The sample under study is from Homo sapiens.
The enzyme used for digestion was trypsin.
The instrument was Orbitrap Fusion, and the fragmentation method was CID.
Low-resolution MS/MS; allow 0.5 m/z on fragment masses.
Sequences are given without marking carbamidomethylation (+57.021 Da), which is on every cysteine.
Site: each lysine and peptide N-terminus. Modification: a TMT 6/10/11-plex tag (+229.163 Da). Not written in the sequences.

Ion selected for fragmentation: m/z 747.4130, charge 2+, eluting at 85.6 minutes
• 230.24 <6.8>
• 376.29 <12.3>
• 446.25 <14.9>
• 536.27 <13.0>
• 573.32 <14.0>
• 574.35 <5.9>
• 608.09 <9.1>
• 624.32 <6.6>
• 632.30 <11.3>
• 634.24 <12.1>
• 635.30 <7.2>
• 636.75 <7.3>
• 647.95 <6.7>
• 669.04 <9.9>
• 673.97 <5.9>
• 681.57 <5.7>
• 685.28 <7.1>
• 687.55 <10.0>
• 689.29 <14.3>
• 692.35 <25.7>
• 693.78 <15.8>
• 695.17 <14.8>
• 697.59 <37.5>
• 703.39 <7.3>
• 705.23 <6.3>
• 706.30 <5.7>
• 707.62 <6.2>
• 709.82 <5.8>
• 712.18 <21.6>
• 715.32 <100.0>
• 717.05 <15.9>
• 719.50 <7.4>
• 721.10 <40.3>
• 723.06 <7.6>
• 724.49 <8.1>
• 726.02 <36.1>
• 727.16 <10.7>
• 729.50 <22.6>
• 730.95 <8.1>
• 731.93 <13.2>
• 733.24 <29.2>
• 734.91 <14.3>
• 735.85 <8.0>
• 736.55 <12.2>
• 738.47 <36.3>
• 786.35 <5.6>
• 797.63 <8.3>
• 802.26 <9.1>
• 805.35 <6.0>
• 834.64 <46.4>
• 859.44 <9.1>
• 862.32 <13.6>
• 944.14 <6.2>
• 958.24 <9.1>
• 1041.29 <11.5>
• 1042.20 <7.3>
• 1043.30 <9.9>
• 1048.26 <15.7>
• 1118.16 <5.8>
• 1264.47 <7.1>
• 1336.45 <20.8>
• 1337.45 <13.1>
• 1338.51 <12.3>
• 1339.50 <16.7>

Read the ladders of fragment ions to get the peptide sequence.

Given a precursor m/z of 747.4130 and a charge of 2+, the neutral mass equals 1492.811 Da.

Series: y; read from: C-terminus; start: water plus a proton (19.018):
y1 376.29: +357.27 = K(+229.16)
y2 536.27: +159.98 = C(+57.02)
y3 635.30: +99.03 = V
y4 692.35: +57.05 = G
y5 805.35: +113.00 = L/I
y6 862.32: +56.97 = G
Step from the final y ion to the whole peptide (MH+): 631.50 = a gap that this step does not resolve

The b series is read from the N-terminus and starts from a proton (1.007):
b2 446.25: +445.24 = a gap, perhaps D + T, or E + S, after taking off the terminal +229.16
b3 632.30: +186.05 = W
b4 689.29: +56.99 = G
b5 802.26: +112.97 = L/I
b6 859.44: +57.18 = G
From the last b ion up to MH+ less water: 616.37 = a gap that this step does not resolve

From these steps alone: [445.24 Da]WGLGVCK. I and L are not distinguished.

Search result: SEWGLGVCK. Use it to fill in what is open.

[TMT6plex]-SE accounts for the 445.24 gap (calc. 445.238).
Whole peptide: calculated 1492.811 Da, measured 1492.811.

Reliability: 99%
Identified fragments:
  376.29 y1
  446.25 b2
  536.27 y2
  632.30 b3
  635.30 y3
  689.29 b4
  692.35 y4
  738.47 precursor-H2O²⁺
  802.26 b5
  805.35 y5
  859.44 b6
  862.32 y6